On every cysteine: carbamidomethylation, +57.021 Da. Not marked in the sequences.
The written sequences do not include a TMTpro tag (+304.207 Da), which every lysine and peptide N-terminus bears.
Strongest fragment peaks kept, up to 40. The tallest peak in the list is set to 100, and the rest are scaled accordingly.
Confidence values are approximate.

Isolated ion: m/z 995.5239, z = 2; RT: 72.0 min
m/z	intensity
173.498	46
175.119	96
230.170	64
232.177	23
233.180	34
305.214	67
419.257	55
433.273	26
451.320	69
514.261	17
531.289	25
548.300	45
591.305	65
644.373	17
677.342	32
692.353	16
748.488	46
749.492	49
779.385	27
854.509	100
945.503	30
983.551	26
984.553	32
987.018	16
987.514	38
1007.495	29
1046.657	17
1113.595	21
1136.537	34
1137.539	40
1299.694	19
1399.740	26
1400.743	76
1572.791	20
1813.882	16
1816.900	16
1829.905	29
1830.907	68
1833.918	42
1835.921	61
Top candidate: NGDTSVEEPLLNLER
Conf.: 99%
Competing matches: n/a
Monoisotopic mass: 1989.0339 Da
Share of listed intensity explained: 44%
Neutral mass: 1989.033 Da
Stretches of unproven order: G2-D3, V6-E7, P9-L10, N12-E14
Peak identities: 175.119 (y1); 305.214 (cleaved tag); 419.257 (b1); 514.261 (y4-NH3); 531.289 (y4); 591.305 (b3); 644.373 (y5); 692.353 (b4); 779.385 (b5); 854.509 (y7); 983.551 (y8); 987.018 (parent-NH3^2); 987.514 (parent-NH3^2 M+1); 1007.495 (b7); 1136.537 (b8); 1137.539 (b8 M+1); 1399.740 (y12)

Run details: Sample organism: Rattus norvegicus. Protease for the digest: trypsin. The instrument in this experiment was Orbitrap Fusion; ions were fragmented by HCD.